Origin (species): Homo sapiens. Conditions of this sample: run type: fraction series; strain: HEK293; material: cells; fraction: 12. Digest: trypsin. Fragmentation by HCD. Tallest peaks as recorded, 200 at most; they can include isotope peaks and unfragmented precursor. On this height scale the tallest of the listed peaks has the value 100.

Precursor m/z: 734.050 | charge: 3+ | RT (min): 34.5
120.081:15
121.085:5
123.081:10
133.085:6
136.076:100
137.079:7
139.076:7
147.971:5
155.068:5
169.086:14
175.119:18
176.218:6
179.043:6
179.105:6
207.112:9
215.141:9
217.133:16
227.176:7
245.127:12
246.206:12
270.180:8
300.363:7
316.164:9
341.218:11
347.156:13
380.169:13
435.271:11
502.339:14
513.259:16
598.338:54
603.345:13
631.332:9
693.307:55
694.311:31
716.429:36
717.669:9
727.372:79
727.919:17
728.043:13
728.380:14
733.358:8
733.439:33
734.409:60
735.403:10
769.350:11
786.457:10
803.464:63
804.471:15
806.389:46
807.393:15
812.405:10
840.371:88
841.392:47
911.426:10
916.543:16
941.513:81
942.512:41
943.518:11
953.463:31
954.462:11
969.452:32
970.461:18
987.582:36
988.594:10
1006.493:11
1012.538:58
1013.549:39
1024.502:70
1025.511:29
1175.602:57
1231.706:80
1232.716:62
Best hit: (+43.01)-AHQANQLYPFAISLIESVR (confidence 90%)
Mods: carbamylation on the N-terminus; Monoisotopic mass: 2199.1437 Da; Share of listed intensity explained: 40%; Protein match: Cytoplasmic dynein 1 heavy chain 1 (DYNC1H1, Q14204); Protein's organism: Homo sapiens; Measured neutral mass: 2199.128 Da
Peak annotations:
| m/z | ion |
|---|---|
| 175.119 | y1 |
| 603.345 | y5 |
| 716.429 | y6 |
| 803.464 | y7 |
| 916.543 | y8 |
| 987.582 | y9 |
| 1231.706 | y11 |
| 380.169 | b3 |
| 693.307 | b6 |
| 347.156 | b6^2 |
| 806.389 | b7 |
| 969.452 | b8 |
| 728.043 | parent-18^3 |
| 316.164 | internal PFA |
| 120.081 | immonium F |
| 136.076 | immonium Y |
| 137.079 | immonium Y iso1 |
| 694.311 | b6 iso1 |
| 728.380 | parent-18^3 iso1 |
| 804.471 | y7 iso1 |
| 807.393 | b7 iso1 |
| 970.461 | b8 iso1 |
| 988.594 | y9 iso1 |
| 1232.716 | y11 iso1 |